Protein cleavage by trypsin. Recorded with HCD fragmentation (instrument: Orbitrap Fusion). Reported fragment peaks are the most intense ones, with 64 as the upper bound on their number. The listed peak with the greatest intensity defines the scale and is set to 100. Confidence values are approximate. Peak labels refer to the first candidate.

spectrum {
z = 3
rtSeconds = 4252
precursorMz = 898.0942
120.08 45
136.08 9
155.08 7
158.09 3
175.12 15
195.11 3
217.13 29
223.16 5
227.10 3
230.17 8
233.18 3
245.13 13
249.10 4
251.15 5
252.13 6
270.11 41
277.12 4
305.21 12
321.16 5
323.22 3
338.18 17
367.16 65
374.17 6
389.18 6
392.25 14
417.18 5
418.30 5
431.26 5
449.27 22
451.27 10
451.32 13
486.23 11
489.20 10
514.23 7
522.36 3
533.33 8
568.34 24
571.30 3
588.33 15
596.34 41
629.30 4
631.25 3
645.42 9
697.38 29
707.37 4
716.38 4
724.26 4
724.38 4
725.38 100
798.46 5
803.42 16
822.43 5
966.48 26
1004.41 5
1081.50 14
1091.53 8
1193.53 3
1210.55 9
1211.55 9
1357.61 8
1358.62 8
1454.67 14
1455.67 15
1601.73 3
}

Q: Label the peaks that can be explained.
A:
y1+ 175.12
y2+ 338.18
y3+ 451.27
y4+ 588.33
y5+ 716.38
y6+ 803.42
y7+ 966.48
y8+ 1081.50
y9+ 1210.55
y10+ 1357.61
y11+ 1454.67
y12+ 1601.73
b1+ 392.25
b2+ 449.27
b3+ 596.34
b4+ 725.38
b5+ 822.43
b8+ 1091.53
y1-NH3+ 158.09
y2-NH3+ 321.16
y4-NH3+ 571.30
b2-H2O+ 431.26
b4-H2O+ 707.37
a3+ 568.34
a4+ 697.38
PG internal 155.08
PP internal 195.11
FP-CO internal 217.13
HI-CO internal 223.16
EP internal 227.10
FP internal 245.13
HI internal 251.15
PPG internal 252.13
PGD internal 270.11
FE internal 277.12
PPGD internal 367.16
FEP internal 374.17
PGDF internal 417.18
PFED internal 489.20
PPGDF internal 514.23
imm F 120.08
imm Y 136.08
whole tag 305.21
y9+ isotope 1211.55
y10+ isotope 1358.62
y11+ isotope 1455.67

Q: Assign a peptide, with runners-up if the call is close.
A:
1) [TMTpro]-SGFEPPGDFPFEDYSQHIYR (very strong, 99%)